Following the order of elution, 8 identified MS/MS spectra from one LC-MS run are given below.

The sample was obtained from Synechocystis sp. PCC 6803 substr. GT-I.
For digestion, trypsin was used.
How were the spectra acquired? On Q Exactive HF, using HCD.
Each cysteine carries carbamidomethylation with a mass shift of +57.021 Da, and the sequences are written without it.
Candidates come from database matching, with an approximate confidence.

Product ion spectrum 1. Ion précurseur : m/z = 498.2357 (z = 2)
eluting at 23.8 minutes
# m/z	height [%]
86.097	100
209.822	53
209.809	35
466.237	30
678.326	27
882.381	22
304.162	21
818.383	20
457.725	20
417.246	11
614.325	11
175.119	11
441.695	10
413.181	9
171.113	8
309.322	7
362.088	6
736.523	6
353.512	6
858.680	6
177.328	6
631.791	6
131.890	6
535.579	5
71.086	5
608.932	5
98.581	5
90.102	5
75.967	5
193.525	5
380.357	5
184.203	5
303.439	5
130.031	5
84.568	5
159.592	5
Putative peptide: LGM(+15.99)NM(+15.99)IER
How sure: high, 99%
Assignments:
m/z 86.097: immonium L/I
m/z 171.113: b2
m/z 175.119: y1
m/z 304.162: y2
m/z 413.181: y6²⁺
m/z 417.246: y3
m/z 441.695: y7²⁺
m/z 466.237: p-CH4SO²⁺
m/z 614.325: y5-CH4SO
m/z 678.326: y5
m/z 818.383: y7-CH4SO
m/z 882.381: y7

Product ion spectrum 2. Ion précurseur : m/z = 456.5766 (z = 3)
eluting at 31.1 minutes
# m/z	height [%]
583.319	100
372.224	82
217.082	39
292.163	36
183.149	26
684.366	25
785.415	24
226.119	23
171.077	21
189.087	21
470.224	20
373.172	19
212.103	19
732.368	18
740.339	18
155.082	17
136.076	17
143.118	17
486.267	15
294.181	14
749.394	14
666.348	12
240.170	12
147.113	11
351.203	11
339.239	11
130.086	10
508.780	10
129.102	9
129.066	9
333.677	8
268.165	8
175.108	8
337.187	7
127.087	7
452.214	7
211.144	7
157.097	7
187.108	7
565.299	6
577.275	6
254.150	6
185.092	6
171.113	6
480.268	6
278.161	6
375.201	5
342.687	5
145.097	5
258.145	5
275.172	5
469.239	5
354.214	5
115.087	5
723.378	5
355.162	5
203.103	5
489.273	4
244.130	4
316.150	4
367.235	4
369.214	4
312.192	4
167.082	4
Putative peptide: TDVGPITTPNPQK
How sure: high, 99%
Assignments:
m/z 127.087: int. GP-CO
m/z 129.102: y1-H2O
m/z 130.086: y1-NH3
m/z 147.113: y1
m/z 155.082: int. GP
m/z 157.097: int. VG
m/z 175.108: int. TT-CO
m/z 183.149: int. PI-CO
m/z 185.092: int. TT-H2O
m/z 189.087: a2
m/z 203.103: int. TT
m/z 211.144: int. PI
m/z 212.103: int. PN
m/z 217.082: b2
m/z 226.119: int. PQ
m/z 254.150: int. VGP
m/z 258.145: y2-NH3
m/z 268.165: int. GPI
m/z 275.172: y2
m/z 292.163: y5²⁺
m/z 294.181: int. PIT-H2O
m/z 312.192: int. PIT
m/z 316.150: b3
m/z 342.687: y6²⁺
m/z 354.214: y3-H2O
m/z 355.162: b4-H2O
m/z 367.235: int. VGPI
m/z 369.214: int. GPIT
m/z 372.224: y3
m/z 373.172: b4
m/z 452.214: b5-H2O
m/z 469.239: y4-NH3
m/z 470.224: b5
m/z 486.267: y4
m/z 489.273: y9-H2O²⁺
m/z 565.299: b6-H2O
m/z 666.348: b7-H2O
m/z 684.366: p²⁺

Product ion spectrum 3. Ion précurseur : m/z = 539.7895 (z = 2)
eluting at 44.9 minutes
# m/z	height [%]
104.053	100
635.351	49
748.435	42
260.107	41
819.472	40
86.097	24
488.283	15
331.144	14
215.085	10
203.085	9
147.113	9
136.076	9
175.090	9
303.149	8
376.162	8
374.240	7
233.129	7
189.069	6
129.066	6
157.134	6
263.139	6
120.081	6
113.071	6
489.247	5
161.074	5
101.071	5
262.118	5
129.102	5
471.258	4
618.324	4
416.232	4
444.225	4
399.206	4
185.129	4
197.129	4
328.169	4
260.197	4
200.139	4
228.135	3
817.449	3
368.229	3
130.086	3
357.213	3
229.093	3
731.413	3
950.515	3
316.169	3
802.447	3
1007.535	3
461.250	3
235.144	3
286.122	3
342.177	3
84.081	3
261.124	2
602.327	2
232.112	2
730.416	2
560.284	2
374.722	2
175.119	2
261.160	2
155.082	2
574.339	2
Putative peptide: AGMALFNNLK
How sure: high, 99%
Assignments:
m/z 84.081: immonium K-NH3
m/z 86.097: immonium L/I
m/z 101.071: a2
m/z 104.053: immonium M
m/z 120.081: immonium F
m/z 129.066: b2
m/z 129.102: y1-H2O
m/z 130.086: y1-NH3
m/z 147.113: y1
m/z 157.134: int. AL-CO
m/z 161.074: int. GM-CO
m/z 175.090: int. MA-CO
m/z 185.129: int. AL
m/z 189.069: int. GM
m/z 200.139: int. NL-CO
m/z 203.085: int. MA
m/z 228.135: int. NL
m/z 229.093: int. NN
m/z 232.112: a3
m/z 260.107: b3
m/z 260.197: y2
m/z 261.160: int. LF
m/z 262.118: int. FN
m/z 303.149: a4
m/z 316.169: int. MAL
m/z 331.144: b4
m/z 342.177: int. NNL
m/z 357.213: y3-NH3
m/z 374.240: y3
m/z 374.722: y6²⁺
m/z 376.162: int. FNN
m/z 416.232: a5
m/z 444.225: b5
m/z 471.258: y4-NH3
m/z 488.283: y4
m/z 489.247: int. LFNN
m/z 618.324: y5-NH3
m/z 635.351: y5
m/z 731.413: y6-NH3
m/z 748.435: y6
m/z 802.447: y7-NH3
m/z 819.472: y7
m/z 950.515: y8
m/z 1007.535: y9

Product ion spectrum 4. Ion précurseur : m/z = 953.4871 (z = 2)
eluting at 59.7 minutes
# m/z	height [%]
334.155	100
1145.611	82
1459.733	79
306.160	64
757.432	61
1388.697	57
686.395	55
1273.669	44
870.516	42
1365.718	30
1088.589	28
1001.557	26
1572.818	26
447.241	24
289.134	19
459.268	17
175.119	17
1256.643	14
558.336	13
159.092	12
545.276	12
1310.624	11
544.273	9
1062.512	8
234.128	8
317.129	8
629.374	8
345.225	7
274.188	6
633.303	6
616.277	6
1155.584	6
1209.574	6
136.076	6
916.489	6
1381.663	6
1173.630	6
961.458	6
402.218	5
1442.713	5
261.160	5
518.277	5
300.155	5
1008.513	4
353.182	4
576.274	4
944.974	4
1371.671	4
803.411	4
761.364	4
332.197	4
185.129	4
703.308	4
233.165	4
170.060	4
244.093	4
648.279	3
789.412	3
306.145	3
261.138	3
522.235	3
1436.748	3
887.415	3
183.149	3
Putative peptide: WFIADQGSMLAGAVNAVR
How sure: high, 99%
Assignments:
m/z 159.092: immonium W
m/z 175.119: y1
m/z 185.129: int. IA
m/z 233.165: int. FI-CO
m/z 244.093: int. DQ
m/z 261.160: int. FI
m/z 274.188: y2
m/z 300.155: int. IAD
m/z 306.160: a2
m/z 332.197: int. FIA
m/z 334.155: b2
m/z 345.225: y3
m/z 447.241: b3
m/z 459.268: y4
m/z 518.277: b4
m/z 558.336: y5
m/z 629.374: y6
m/z 633.303: b5
m/z 686.395: y7
m/z 757.432: y8
m/z 761.364: b6
m/z 870.516: y9
m/z 944.974: p-NH3²⁺
m/z 1001.557: y10
m/z 1088.589: y11
m/z 1145.611: y12
m/z 1256.643: y13-NH3
m/z 1273.669: y13
m/z 1371.671: y14-NH3
m/z 1388.697: y14
m/z 1442.713: y15-NH3
m/z 1459.733: y15
m/z 1572.818: y16
Probable co-eluting peptide: FGTYAPIFTETGVAAFGR, charge 2, m/z 952.98; its peaks: b3 306.145, y10 1008.513, y11 1155.584, y13 1365.718, y14 1436.748

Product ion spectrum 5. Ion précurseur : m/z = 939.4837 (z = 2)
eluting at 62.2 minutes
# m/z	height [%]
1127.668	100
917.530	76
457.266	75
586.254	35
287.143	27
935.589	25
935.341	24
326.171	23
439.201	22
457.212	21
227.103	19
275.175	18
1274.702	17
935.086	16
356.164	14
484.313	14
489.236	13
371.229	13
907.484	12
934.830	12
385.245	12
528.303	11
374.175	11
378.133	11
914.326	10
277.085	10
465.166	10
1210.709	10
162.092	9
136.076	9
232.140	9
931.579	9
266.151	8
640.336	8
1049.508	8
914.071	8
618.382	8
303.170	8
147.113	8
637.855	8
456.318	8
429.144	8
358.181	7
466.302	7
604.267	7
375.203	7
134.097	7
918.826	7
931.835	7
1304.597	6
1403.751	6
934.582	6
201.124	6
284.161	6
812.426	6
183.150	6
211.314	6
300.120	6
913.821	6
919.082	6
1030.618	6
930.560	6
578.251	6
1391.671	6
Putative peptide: (+42.01)-MLSTEM(+15.99)PLPTTGSTLLK
How sure: high, 99%
Assignments:
m/z 147.113: y1
m/z 287.143: b2
m/z 356.164: b3-H2O
m/z 358.181: int. M(+15.99)PL
m/z 374.175: b3
m/z 378.133: int. TEM(+15.99)
m/z 456.318: y4-H2O
m/z 457.212: b4-H2O
m/z 465.166: int. STEM(+15.99)
m/z 586.254: b5-H2O
m/z 604.267: b5
m/z 618.382: y6
m/z 637.855: y12²⁺
m/z 907.484: p-CH4SO²⁺
m/z 917.530: y9
m/z 1030.618: y10
m/z 1127.668: y11
m/z 1210.709: y12-CH4SO
m/z 1274.702: y12
m/z 1403.751: y13

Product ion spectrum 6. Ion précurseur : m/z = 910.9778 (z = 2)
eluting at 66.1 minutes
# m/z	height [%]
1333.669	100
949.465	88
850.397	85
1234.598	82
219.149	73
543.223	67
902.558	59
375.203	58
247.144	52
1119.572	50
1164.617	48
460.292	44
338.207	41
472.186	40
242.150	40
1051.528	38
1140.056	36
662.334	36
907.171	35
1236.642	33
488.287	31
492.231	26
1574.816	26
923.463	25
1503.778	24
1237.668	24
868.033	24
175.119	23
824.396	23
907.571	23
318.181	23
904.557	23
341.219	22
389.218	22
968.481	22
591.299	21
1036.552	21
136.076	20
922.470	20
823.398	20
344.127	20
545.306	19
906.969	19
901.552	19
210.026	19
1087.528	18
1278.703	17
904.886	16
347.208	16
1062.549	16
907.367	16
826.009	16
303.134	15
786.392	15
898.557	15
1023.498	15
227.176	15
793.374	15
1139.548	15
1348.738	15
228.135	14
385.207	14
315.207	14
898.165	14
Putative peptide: FVAGIVDGIVGMAVDETK
How sure: high, 99%
Assignments:
m/z 219.149: a2
m/z 228.135: int. VAG
m/z 242.150: int. AGI
m/z 247.144: b2
m/z 318.181: b3
m/z 341.219: int. VAGI
m/z 347.208: a4
m/z 375.203: b4
m/z 385.207: int. GIVD
m/z 460.292: a5
m/z 488.287: b5
m/z 492.231: y4
m/z 591.299: y5
m/z 662.334: y6
m/z 793.374: y7
m/z 850.397: y8
m/z 949.465: y9
m/z 1062.549: y10
m/z 1119.572: y11
m/z 1234.598: y12
m/z 1333.669: y13
m/z 1503.778: y15
m/z 1574.816: y16

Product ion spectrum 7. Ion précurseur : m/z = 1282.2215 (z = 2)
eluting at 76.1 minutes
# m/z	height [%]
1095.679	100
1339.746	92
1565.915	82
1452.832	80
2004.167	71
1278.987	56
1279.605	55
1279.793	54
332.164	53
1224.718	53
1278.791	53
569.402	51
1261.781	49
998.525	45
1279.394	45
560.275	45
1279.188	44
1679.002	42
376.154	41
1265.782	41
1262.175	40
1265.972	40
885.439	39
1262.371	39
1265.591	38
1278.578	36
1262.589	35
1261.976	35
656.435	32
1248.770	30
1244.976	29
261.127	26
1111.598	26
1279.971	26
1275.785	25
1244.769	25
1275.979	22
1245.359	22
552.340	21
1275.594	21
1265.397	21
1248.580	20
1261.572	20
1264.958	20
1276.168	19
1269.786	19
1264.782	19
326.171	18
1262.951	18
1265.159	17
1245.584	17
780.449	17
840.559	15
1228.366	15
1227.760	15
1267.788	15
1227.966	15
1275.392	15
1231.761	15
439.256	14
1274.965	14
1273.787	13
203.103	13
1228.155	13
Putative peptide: ALM(+15.99)LDPDLLLLDEPSAALSPILVK
How sure: fairly high, 90%
Assignments:
m/z 326.171: int. LDP
m/z 332.164: b3
m/z 376.154: int. M(+15.99)LD
m/z 439.256: int. PDLL
m/z 552.340: int. PDLLL
m/z 560.275: b5
m/z 569.402: y5
m/z 656.435: y6
m/z 840.559: y8
m/z 885.439: b8
m/z 998.525: b9
m/z 1095.679: y11
m/z 1111.598: b10
m/z 1224.718: y12
m/z 1339.746: y13
m/z 1452.832: y14
m/z 1565.915: y15
m/z 1679.002: y16
m/z 2004.167: y19

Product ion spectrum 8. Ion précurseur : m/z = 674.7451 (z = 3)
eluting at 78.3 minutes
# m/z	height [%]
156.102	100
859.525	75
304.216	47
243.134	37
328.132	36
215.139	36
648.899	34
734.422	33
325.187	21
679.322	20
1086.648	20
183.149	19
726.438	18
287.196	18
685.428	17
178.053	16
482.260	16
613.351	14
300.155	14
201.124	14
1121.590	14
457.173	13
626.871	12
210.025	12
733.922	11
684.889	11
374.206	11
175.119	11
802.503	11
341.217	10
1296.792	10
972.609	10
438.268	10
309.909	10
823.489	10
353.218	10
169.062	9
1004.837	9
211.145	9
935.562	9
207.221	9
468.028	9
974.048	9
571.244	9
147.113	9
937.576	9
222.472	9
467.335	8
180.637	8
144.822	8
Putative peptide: LEGISLLPLNLGQTLSLLK
How sure: high, 99%
Assignments:
m/z 147.113: y1
m/z 215.139: a2
m/z 243.134: b2
m/z 300.155: b3
m/z 325.187: int. PLN
m/z 341.217: int. LNL
m/z 438.268: int. LPLN
m/z 482.260: b5-H2O
m/z 613.351: b6
m/z 648.899: y12²⁺
m/z 726.438: b7
m/z 802.503: y7
m/z 823.489: b8
m/z 859.525: y8
m/z 972.609: y9
m/z 1086.648: y10
m/z 1296.792: y12